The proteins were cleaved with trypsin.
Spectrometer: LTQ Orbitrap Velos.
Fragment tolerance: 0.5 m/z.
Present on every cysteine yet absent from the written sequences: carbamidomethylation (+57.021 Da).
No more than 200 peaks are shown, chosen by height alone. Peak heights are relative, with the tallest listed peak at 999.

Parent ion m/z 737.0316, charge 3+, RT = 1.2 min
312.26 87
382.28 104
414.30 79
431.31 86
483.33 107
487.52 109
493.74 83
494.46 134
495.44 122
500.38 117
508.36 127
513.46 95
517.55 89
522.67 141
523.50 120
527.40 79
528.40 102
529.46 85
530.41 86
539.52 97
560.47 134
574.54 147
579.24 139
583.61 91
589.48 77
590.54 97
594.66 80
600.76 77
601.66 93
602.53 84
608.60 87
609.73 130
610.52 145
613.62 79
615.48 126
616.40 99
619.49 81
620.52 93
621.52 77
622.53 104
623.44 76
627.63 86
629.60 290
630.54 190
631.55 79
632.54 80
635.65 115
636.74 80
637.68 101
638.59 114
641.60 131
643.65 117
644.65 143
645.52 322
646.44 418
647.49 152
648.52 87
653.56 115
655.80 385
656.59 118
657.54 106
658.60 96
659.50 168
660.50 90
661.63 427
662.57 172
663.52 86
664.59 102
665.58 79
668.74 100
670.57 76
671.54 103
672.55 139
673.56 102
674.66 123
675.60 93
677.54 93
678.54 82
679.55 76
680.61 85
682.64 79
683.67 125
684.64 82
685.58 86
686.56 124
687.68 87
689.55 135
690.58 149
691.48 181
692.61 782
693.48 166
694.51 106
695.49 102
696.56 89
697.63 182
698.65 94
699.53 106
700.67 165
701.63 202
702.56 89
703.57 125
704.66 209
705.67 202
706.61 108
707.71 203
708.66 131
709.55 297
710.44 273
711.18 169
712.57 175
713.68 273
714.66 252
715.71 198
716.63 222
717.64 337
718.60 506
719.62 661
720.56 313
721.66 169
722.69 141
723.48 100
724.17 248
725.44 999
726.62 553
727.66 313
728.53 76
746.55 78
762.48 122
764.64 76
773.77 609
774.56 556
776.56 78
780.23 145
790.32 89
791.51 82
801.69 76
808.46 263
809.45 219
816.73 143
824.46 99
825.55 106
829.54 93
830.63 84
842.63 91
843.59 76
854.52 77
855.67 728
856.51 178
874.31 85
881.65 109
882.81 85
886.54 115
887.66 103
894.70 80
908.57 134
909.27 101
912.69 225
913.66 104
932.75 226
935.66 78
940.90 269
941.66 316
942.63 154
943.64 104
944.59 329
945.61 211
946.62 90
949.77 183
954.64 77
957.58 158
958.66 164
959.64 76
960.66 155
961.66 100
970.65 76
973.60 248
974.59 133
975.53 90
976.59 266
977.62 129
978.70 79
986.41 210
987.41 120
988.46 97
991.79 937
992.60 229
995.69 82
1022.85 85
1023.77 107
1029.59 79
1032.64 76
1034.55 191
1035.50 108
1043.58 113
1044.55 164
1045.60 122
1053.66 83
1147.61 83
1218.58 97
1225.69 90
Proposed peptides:
  QVTGNYYPELASLNVEHFK (confident)
Formula: C101H149N25O31
Monoisotopic mass: 2208.0851 Da
Error: -5.5 ppm
Intensity explained: 15%
Backbone bonds with an ion: 10 of 18
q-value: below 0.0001
Stretches of unproven order: Q1-V2, T3-G4, P8-L10, L13-E16, F18-K19
Fragment assignments:
991.79,y17++
692.61,y12++
855.67,y14++
773.77,y13++
661.63,y17+++
973.60,y8
912.69,y15++
958.66,b17++
1044.55,y9
974.59,y8 iso1
1045.60,y9 iso1
886.54,y7
431.31,y3